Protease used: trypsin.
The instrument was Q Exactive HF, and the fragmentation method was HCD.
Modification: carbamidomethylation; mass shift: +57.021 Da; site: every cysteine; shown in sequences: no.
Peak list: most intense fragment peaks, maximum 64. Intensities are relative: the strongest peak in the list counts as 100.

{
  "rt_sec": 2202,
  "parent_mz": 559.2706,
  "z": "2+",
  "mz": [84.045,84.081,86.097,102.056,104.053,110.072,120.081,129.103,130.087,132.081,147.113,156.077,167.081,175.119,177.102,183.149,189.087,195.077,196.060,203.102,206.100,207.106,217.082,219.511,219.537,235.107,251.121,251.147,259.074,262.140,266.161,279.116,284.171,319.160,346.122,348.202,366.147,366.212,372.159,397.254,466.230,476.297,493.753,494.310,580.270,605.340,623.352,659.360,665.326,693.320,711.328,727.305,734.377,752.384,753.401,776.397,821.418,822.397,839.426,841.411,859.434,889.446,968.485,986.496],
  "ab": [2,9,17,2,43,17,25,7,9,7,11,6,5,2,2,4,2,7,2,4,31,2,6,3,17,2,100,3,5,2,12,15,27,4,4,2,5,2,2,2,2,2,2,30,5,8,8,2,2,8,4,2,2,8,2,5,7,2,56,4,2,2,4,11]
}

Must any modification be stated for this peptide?
None to report.

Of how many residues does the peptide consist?
9 residues.

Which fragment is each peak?
147.113	y_1 +K
284.171	y_2 +H
397.254	y_3 +I
494.310	y_4 +P
623.352	y_5 +E
752.384	y_6 +E
839.426	y_7 +S
986.496	y_8 +F
493.753	y_8 2+
279.116	b_2 +MF
366.147	b_3 +S
129.103	y_1-H2O
130.087	y_1-NH3
266.161	y_2-H2O
476.297	y_4-H2O
605.340	y_5-H2O
734.377	y_6-H2O
821.418	y_7-H2O
822.397	y_7-NH3
968.485	y_8-H2O
251.121	a_2
189.087	int SE-CO
217.082	int SE
235.107	int FS
346.122	int SEE
348.202	int PIH
84.045	imm E-H2O
84.081	imm K-NH3
86.097	imm L/I
102.056	imm E
104.053	imm M
110.072	imm H
120.081	imm F

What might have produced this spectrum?
MFSEEPIHK
Posterior probability: 99%
Further peaks fit a co-eluting peptide: EM(+15.99)LM(+15.99)NFGDK/2 at m/z 558.74, with y_2 262.140, y_3 319.160, y_4 466.230, y_5 580.270, y_6 727.305